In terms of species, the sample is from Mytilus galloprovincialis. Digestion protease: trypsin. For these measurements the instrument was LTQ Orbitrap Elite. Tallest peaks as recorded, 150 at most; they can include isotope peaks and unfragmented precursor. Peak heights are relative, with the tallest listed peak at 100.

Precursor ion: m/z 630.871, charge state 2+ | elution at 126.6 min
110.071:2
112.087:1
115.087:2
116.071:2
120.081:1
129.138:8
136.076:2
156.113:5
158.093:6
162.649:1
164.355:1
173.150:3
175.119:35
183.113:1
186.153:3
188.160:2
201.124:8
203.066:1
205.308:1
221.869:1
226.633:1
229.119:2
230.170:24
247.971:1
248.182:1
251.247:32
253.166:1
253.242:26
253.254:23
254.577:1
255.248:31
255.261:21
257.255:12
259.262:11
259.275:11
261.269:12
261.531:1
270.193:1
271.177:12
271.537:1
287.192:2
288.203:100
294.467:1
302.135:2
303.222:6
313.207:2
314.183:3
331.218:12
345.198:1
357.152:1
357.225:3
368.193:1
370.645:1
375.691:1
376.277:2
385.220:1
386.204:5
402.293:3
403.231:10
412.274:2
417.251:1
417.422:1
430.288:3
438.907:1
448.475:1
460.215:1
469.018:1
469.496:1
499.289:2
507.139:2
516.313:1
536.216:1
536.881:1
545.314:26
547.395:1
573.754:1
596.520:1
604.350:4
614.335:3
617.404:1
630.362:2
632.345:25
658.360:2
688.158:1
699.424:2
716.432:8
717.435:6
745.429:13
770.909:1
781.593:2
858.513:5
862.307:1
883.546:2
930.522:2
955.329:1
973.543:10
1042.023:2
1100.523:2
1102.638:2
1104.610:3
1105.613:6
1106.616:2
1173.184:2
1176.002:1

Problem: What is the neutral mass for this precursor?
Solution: 1259.727 Da; that is (m/z − 1.00728) times 2.

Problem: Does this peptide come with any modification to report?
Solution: Yes, the peptide has a TMT 6/10/11-plex tag on the N-terminus and deamidation on N7.

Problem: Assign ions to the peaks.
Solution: y1 +R at 175.119, y2 +L at 288.203, y3 +N(+0.98) at 403.231, y4 +L at 516.313, y6 +SL at 716.432, y8 +VD at 930.522, b1 +(+229.16)-T at 331.218, b2 +V at 430.288, b3 +D at 545.314, b5 +SL at 745.429, b6 +L at 858.513, b7 +N(+0.98) at 973.543, y1-NH3 at 158.093, y2-H2O at 270.193, y2-NH3 at 271.177, y3-H2O at 385.220, y3-NH3 at 386.204, y4-NH3 at 499.289, b2-H2O at 412.274, b4-H2O at 614.335, a1 at 303.222, a2 at 402.293, a5 at 717.435, internal SL-H2O at 183.113, internal SL at 201.124, internal DS at 203.066, internal LN(+0.98) at 229.119, internal VDS at 302.135, imm R-NH3 at 112.087, intact tag at 230.170, reporter ion at 129.138

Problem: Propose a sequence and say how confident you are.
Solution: (+229.16)-TVDSLLN(+0.98)LR
Confidence: very strong, 99%

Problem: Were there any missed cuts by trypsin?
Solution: No, none.